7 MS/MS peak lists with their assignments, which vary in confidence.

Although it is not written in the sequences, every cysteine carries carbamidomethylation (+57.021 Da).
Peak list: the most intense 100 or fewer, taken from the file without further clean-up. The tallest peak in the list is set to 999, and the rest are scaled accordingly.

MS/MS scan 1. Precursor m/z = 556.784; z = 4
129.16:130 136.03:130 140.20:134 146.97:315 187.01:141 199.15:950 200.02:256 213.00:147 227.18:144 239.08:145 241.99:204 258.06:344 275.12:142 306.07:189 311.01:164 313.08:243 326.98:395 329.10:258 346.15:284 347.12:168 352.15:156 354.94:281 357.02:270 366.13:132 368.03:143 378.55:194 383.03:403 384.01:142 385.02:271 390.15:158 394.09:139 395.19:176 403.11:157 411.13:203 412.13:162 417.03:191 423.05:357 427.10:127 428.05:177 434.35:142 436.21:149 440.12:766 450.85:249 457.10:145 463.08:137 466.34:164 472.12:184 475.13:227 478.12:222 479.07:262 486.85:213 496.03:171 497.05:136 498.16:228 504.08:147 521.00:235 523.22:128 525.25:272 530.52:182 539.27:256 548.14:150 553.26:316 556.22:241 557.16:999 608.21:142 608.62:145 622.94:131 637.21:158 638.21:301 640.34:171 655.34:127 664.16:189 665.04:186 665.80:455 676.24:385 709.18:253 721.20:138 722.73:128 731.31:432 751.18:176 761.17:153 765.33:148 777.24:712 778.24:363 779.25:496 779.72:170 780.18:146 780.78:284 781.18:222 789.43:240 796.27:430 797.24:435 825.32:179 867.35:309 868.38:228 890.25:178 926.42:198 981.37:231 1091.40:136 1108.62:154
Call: no confident match
Observed mass: 2223.107 Da

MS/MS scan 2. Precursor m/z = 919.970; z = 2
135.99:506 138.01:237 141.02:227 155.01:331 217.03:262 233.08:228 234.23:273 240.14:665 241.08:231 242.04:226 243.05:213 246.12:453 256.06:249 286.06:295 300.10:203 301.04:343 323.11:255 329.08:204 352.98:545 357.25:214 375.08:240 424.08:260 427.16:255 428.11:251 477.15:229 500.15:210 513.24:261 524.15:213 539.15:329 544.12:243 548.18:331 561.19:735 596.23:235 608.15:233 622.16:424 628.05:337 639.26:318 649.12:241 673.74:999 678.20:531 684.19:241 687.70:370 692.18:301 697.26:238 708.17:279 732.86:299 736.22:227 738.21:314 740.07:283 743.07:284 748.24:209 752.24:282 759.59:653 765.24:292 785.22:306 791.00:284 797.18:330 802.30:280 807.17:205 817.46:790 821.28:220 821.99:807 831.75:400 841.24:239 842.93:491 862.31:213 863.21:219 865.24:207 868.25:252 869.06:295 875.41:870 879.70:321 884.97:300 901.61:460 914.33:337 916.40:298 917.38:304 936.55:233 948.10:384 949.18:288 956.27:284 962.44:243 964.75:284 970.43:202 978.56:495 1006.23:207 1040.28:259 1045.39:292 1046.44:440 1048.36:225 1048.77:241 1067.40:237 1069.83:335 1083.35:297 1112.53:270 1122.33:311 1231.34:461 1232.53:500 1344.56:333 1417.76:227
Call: no peptide assigned
Observed mass: 1837.925 Da

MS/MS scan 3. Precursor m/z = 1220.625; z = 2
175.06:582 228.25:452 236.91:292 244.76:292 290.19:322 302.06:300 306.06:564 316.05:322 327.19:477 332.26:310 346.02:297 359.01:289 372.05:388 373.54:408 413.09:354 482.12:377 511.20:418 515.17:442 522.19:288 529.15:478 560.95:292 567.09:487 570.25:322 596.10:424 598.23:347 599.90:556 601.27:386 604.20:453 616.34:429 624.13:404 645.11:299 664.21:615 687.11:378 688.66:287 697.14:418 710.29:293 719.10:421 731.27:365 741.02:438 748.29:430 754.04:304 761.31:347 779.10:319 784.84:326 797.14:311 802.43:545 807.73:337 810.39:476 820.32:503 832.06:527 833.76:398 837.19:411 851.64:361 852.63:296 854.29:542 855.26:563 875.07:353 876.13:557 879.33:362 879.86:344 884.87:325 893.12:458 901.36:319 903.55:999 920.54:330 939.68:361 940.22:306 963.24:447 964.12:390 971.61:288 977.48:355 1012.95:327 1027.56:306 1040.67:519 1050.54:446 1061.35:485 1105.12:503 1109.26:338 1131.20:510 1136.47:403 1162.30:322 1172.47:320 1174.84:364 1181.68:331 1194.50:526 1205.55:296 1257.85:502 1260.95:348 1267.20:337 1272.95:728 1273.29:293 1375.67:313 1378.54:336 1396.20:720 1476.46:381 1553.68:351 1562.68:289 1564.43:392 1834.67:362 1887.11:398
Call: unassigned
Observed mass: 2439.235 Da

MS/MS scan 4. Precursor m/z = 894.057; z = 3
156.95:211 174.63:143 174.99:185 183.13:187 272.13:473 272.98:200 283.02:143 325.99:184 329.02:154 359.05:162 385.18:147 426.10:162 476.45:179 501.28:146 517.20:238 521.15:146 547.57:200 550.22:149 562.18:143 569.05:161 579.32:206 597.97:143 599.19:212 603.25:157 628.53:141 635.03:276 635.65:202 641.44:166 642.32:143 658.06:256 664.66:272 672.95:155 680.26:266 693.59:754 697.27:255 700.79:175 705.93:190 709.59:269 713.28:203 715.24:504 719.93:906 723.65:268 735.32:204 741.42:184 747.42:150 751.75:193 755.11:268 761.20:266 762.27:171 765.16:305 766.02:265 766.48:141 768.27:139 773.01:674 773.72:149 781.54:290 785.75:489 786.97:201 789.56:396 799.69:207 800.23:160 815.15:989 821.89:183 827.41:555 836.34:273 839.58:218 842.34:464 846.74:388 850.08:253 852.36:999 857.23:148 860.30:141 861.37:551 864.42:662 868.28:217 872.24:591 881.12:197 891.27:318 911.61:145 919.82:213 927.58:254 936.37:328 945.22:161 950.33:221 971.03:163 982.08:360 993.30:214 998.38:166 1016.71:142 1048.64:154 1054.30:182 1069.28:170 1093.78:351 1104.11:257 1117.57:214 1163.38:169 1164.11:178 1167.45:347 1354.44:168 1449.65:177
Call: no confident match
Observed mass: 2679.149 Da

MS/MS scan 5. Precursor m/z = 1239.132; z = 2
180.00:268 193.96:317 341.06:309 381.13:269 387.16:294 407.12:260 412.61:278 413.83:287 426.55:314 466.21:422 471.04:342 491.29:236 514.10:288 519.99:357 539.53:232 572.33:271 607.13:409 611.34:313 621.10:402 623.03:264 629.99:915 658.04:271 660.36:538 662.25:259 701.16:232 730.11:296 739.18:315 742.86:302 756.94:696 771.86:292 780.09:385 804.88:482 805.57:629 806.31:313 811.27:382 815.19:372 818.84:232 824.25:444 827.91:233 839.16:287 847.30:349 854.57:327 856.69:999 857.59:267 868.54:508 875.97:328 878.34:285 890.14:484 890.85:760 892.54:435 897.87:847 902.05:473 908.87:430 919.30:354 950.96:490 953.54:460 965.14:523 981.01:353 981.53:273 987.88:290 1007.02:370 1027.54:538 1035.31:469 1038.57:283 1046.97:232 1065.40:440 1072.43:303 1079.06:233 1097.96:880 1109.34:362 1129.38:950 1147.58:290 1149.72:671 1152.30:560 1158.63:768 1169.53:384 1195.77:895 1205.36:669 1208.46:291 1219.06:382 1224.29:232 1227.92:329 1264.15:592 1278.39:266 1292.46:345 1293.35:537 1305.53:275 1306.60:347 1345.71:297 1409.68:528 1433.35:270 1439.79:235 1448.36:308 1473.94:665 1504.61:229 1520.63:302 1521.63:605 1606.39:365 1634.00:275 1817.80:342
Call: no confident match
Observed mass: 2476.249 Da

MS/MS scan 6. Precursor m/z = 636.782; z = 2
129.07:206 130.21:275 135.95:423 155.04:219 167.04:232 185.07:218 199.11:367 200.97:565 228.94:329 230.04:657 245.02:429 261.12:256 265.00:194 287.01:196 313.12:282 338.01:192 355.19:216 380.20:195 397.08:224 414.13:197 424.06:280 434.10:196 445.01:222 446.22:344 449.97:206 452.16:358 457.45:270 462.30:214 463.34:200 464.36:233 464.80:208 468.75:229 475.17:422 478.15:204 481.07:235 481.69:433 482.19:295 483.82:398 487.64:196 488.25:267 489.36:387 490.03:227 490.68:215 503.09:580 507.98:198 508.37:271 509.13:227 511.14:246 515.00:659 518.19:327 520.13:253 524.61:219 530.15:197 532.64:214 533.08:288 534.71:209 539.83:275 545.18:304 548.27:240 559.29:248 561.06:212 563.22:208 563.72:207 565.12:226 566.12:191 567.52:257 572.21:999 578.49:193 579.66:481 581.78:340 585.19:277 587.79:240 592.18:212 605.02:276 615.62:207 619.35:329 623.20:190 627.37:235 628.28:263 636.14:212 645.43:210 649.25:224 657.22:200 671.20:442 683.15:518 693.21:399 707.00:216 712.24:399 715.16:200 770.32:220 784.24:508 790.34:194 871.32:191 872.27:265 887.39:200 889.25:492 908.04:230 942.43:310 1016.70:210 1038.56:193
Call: no confident match
Observed mass: 1271.549 Da

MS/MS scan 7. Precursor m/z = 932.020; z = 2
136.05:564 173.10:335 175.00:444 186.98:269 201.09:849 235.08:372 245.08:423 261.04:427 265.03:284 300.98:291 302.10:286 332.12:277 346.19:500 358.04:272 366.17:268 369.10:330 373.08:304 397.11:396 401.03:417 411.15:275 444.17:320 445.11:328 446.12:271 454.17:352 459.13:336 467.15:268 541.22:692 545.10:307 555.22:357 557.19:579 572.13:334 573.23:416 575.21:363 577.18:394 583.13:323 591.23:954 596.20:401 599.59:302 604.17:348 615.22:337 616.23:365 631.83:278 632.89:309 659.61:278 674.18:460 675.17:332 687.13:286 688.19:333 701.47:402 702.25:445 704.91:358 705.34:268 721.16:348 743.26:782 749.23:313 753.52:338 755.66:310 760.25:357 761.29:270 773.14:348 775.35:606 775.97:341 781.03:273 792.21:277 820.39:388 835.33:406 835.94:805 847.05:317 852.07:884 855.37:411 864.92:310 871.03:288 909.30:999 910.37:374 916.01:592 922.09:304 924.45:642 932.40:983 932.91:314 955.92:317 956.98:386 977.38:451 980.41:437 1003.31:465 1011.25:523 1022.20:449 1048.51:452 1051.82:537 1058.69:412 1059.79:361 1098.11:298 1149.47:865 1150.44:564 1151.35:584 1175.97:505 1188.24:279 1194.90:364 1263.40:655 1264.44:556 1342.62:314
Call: SLLPM(+15.99)GVTATTAIPTFVK
Probability correct: 0.70
Could also be: something unlisted (prob. 0.30)
Observed mass: 1862.025 Da
Fragment ions: 591.23 y(5), 1149.47 y(11), 201.09 b(2), 775.35 y(7), 1150.44 y(11) isotope, 1048.51 y(10), 977.38 y(9), 575.21 y(11) 2+, 615.22 b(6), 173.10 a(2), 411.15 b(4)

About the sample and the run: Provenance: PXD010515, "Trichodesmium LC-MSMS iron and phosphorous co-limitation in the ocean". Species sampled: Trichodesmium erythraeum IMS101. Trichodesmium erythraeum IMS101 was grown under replete, iron-limited, phosphorus-limited and Fe/P co-limited conditions. Cell lines had been selected under 380 or 750 ppm CO2 for about 7 years. The study compares label-free proteomes across nutrient and CO2 treatments with three biological replicates each. Experimental condition: strain: IMS101. The enzyme used for digestion was trypsin. The peptides were measured on Orbitrap Fusion. MS2 resolution: low (0.5 m/z tolerance).